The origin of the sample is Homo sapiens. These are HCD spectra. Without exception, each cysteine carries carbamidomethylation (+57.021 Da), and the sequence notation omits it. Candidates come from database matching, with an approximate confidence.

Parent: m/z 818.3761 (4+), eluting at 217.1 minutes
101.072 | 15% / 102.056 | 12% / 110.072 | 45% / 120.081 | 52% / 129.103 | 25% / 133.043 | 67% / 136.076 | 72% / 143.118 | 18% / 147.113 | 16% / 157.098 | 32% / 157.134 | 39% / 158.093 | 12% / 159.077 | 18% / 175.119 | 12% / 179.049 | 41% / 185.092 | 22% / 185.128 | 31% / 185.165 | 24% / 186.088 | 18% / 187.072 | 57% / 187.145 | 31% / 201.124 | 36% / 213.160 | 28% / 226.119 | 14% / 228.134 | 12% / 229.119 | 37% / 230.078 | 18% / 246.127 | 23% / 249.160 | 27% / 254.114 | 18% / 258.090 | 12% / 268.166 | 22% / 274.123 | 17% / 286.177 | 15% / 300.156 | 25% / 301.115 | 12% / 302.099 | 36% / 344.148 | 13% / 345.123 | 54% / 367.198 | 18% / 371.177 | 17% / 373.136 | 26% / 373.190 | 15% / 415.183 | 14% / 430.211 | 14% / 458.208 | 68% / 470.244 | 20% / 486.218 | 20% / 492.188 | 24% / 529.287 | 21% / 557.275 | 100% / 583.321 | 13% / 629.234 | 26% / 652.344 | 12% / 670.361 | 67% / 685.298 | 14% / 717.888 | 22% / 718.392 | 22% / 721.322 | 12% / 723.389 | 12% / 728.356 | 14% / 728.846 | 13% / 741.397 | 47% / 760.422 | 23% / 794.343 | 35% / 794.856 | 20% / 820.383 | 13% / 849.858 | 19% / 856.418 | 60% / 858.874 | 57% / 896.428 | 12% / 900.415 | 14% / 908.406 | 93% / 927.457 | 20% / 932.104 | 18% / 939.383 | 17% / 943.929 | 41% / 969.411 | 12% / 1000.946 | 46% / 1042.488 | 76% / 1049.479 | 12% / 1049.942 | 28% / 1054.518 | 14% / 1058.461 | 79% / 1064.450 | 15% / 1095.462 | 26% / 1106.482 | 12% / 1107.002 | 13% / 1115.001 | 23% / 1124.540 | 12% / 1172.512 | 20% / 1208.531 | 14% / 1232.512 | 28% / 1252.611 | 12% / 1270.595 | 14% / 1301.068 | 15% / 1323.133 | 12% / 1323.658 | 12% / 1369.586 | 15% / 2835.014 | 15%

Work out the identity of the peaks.
y1	179.05
y4	492.19
y7	939.38
y9	1095.46
y10	1232.51
y11	1369.59
y11++	685.30
y13++	794.34
y14++	858.87
y15++	908.41
y16++	943.93
y17++	1000.95
y18++	1058.46
y19++	1115.00
y20++	1172.51
y23++	1301.07
b2	185.09
b3	345.12
b4	458.21
b5	557.28
b6	670.36
b7	741.40
b8	856.42
b9	927.46
b10	1042.49
b12	1270.60
y14-H2O++	849.86
y18-NH3++	1049.94
y19-NH3++	1106.48
b6-H2O	652.34
b7-H2O	723.39
a2	157.10
a4	430.21
int LA-CO	157.13
int NA-CO	158.09
int AD-CO	159.08
int LA	185.13
int IV-CO	185.17
int NA	186.09
int AD	187.07
int DL-CO	201.12
int IV	213.16
int DL	229.12
int DN	230.08
int CI-CO	246.13
int PC	258.09
int CI	274.12
int LAD	300.16
int DNA	301.12
int DAD	302.10
int DLD	344.15
int PCI	371.18
int ADAD	373.14
int CIV	373.19
int DADL	415.18
int PCIV	470.24
Q immonium	101.07
E immonium	102.06
H immonium	110.07
F immonium	120.08
C(cam) immonium	133.04
Y immonium	136.08

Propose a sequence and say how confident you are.
SPCIVLADADLDNAVEFAHHGVFYHQGQC, 98%

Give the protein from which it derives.
Aldehyde dehydrogenase 1A1 (ALDH1A1, P00352), residues 274 to 302.

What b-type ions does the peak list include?
b2, b3, b4, b5, b6, b7, b8, b9, b10 and b12.

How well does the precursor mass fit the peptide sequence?
Theoretical m/z 818.3737; mass error +2.9 ppm.

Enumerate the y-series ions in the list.
y1, y4, y7, y9, y10, y11, y13, y14, y15, y16, y17, y18, y19, y20 and y23.